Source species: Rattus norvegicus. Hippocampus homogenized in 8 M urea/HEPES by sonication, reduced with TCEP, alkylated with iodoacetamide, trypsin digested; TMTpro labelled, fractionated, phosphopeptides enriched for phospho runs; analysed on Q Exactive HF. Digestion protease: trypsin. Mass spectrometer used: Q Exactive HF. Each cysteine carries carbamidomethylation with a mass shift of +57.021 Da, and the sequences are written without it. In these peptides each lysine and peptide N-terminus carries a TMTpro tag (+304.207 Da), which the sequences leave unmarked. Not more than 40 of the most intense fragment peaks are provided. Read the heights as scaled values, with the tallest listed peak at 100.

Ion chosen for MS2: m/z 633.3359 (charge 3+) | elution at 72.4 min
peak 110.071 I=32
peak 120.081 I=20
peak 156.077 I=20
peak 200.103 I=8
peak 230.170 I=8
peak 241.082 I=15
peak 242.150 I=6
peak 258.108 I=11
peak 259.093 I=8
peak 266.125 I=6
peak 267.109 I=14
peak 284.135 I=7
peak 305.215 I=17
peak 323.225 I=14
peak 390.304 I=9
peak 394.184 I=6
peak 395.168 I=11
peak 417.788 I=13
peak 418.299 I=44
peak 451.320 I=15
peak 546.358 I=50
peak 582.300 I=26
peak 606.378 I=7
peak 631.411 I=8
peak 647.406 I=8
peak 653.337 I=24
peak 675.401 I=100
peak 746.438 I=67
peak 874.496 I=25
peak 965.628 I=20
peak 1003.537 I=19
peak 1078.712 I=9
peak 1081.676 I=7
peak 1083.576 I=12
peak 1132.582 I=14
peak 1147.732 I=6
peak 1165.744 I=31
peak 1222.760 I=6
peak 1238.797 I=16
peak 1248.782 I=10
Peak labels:
mz,ion
156.077,y1 +H
284.135,y2 +Q
582.300,y5 +GLQ
653.337,y6 +A
418.299,b1 +L
546.358,b2 +Q
675.401,b3 +E
746.438,b4 +A
874.496,b5 +Q
1003.537,b6 +E
1132.582,b7 +E
266.125,y2-18
267.109,y2-17
394.184,y3-18
395.168,y3-17
390.304,a1
647.406,a3
200.103,AQ internal
241.082,EE-18 internal
242.150,LQ internal
258.108,QE internal
259.093,EE internal
110.071,imm H
305.215,intact tag
Suggested sequence: LQEAQEELAGLQQH
Posterior probability: 99%
Alternative assignments: none
Elemental formula: C75[13C]7H133N21[15N]2O28 | Precursor error: -0.4 ppm | Matched intensity: 73% | Cleavages seen: 11 of 13 | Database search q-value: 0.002 | Protein's organism: Rattus norvegicus | Neutral mass: 1896.986 Da | Specificity: one end was not made by the enzyme